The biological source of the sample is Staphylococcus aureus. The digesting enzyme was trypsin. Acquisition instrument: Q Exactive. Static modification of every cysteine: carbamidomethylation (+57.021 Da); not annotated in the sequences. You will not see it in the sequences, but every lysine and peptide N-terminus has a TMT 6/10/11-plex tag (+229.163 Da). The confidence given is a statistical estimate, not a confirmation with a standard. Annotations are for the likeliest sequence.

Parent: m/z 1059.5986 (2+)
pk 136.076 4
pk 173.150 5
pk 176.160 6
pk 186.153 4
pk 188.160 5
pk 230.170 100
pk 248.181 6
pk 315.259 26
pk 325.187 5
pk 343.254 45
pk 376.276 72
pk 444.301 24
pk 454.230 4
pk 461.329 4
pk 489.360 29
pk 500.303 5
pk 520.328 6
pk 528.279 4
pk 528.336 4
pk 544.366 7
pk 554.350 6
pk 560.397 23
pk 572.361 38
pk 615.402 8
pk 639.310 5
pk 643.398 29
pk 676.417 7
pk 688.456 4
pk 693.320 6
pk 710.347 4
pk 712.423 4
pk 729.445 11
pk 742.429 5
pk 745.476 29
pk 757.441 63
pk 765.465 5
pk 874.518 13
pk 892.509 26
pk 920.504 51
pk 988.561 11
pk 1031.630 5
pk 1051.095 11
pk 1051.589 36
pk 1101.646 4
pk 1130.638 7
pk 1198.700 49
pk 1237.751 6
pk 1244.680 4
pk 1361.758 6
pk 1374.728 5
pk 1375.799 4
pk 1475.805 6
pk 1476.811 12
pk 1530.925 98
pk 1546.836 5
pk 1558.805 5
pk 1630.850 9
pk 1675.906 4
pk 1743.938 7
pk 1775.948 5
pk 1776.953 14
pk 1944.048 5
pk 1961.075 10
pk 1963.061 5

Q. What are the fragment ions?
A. 376.276 y1 | 489.360 y2 | 560.397 y3 | 688.456 y4 | 745.476 y5 | 874.518 y6 | 988.561 y7 | 1101.646 y8 | 1198.700 y9 | 1361.758 y10 | 1475.805 y11 | 1546.836 y12 | 1775.948 y14 | 343.254 b1 | 444.301 b2 | 572.361 b3 | 643.398 b4 | 757.441 b5 | 920.504 b6 | 1130.638 b8 | 1244.680 b9 | 1558.805 b12 | 554.350 b3-H2O | 315.259 a1 | 544.366 a3 | 615.402 a4 | 729.445 a5 | 892.509 a6 | 1051.095 precursor-NH3²⁺ | 325.187 int PLN | 454.230 int PLNE | 639.310 int PLNEGQ | 136.076 Imm-Y | 230.170 whole tag

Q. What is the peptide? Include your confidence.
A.
#1 ITQANYPLNEGQAIK [99%]

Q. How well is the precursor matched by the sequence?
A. The m/z should be 1059.6016 in theory, so the error is -2.8 ppm.

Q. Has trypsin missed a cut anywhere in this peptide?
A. There are none.